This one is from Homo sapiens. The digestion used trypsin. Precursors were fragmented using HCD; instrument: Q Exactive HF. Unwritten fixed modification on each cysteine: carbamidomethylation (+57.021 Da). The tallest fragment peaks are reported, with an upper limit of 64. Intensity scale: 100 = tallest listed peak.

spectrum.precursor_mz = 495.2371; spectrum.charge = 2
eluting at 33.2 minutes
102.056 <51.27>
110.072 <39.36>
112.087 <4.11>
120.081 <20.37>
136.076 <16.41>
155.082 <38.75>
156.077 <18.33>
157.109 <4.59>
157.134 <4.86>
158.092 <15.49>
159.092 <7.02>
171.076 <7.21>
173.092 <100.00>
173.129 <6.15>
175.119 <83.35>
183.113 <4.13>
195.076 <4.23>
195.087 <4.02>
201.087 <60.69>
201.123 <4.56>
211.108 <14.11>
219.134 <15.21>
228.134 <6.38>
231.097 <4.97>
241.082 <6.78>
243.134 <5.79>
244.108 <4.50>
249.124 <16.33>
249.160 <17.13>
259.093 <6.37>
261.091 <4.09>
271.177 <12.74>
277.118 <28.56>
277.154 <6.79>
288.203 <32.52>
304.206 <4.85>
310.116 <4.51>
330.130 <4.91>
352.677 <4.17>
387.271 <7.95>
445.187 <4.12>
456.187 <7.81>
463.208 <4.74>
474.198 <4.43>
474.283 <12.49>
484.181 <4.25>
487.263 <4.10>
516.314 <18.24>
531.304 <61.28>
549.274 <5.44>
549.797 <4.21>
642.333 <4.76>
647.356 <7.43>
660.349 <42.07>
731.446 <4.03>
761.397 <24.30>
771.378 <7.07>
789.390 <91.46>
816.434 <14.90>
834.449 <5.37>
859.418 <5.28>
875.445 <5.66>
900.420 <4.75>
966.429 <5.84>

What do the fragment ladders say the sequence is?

Given a precursor m/z of 495.2371 and a charge of 2+, the neutral mass equals 988.460 Da.

y fragments, read from the C-terminus, starting with one water and one proton (19.018):
y1 175.119: +156.101 = R
y2 288.203: +113.084 = L/I
y3 474.283: +186.080 = W
y4 531.304: +57.021 = G
y5 660.349: +129.045 = E
y6 789.390: +129.041 = E
Gap between the last y ion and the whole peptide (MH+): 200.08 = perhaps A + E (order unknown)

b ladder, starting at 1.007 for a proton, read from the N-terminus:
b2 201.087: +200.080 = perhaps A + E (order unknown)
b3 330.130: +129.043 = E

Putting the steps together: {200.080}EEGWLR. This is not a full sequence. L is written for L/I.

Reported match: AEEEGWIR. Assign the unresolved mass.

- AE: calculated 200.080, observed 200.080
The whole peptide comes to 988.461 Da, against 988.460 measured.

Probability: 99%
Identified fragments:
m/z 175.119: y1
m/z 288.203: y2
m/z 474.283: y3
m/z 531.304: y4
m/z 660.349: y5
m/z 789.390: y6
m/z 201.087: b2
m/z 330.130: b3
m/z 157.109: y1-H2O
m/z 158.092: y1-NH3
m/z 271.177: y2-NH3
m/z 642.333: y5-H2O
m/z 771.378: y6-H2O
m/z 900.420: y7-H2O
m/z 173.092: a2
m/z 231.097: internal-EE-CO
m/z 241.082: internal-EE-H2O
m/z 244.108: internal-GW
m/z 259.093: internal-EE
m/z 102.056: E immonium
m/z 112.087: R-NH3 immonium
m/z 159.092: W immonium